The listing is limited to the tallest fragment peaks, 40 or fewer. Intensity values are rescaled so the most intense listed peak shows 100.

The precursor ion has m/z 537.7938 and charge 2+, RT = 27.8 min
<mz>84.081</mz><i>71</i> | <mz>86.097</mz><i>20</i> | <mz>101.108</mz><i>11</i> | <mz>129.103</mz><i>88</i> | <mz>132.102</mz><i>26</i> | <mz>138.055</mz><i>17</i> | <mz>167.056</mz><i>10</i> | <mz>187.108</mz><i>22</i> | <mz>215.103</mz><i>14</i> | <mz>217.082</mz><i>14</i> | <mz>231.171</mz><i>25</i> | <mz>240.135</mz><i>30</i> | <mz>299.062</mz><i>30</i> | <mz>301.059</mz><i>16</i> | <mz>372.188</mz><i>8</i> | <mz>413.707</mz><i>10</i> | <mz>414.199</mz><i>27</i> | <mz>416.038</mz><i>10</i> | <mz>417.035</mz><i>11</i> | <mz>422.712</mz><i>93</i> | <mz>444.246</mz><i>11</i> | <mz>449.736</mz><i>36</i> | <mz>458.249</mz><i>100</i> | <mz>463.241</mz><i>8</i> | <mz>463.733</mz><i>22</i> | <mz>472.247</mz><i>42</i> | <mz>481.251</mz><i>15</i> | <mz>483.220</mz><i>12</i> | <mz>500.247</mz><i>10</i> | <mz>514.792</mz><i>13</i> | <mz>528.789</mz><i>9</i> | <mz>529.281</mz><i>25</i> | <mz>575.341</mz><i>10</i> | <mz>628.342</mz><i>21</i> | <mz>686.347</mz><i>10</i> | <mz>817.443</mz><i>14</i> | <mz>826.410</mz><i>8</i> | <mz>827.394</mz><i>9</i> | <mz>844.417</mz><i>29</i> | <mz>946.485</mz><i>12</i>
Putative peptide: KENQKTDVL (prob. 0.99)
Calculated mass: 1073.5717 Da
Explained intensity: 63%
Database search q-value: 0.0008
Taxon: Homo sapiens
Peak labels: 84.081 = immonium K-NH3, 86.097 = immonium L/I, 101.108 = a1, 132.102 = y1, 187.108 = internal DV-CO, 215.103 = internal DV, 217.082 = internal TD, 231.171 = y2, 240.135 = b2-H2O, 372.188 = b3, 413.707 = b7-H2O^2, 414.199 = b7-NH3^2, 422.712 = b7^2, 444.246 = internal KTDV, 463.241 = b8-H2O^2, 463.733 = b8-NH3^2, 472.247 = b8^2, 483.220 = b4-NH3, 500.247 = b4, 528.789 = precursor-H2O^2, 529.281 = precursor-NH3^2, 575.341 = y5, 628.342 = b5, 817.443 = y7, 826.410 = b7-H2O, 827.394 = b7-NH3, 844.417 = b7, 946.485 = y8

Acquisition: Species: Homo sapiens. Proteolytic digestion was not part of the sample preparation. Spectra were recorded on Q Exactive HF using HCD fragmentation.